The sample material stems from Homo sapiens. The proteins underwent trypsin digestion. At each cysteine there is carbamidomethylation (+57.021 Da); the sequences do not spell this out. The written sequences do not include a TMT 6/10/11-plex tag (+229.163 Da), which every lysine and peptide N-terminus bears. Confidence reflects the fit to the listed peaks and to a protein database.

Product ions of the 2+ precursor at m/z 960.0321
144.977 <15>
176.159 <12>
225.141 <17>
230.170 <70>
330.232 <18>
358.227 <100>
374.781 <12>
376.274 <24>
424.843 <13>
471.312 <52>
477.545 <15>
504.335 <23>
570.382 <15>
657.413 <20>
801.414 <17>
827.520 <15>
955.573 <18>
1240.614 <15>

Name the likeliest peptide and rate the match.
  QIVSAVQYCHQK	99%

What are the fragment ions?
b1+ 358.227 | intact tag 230.170 | b2+ 471.312 | y1+ 376.274 | y2+ 504.335 | b4+ 657.413 | a1+ 330.232 | b7+ 955.573 | y4+ 801.414 | b3+ 570.382 | b6+ 827.520

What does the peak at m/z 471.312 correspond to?
At m/z 471.312: b2+, corresponding to the first 2 residues (QI), charge 1+.

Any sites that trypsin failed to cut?
No missed cleavages.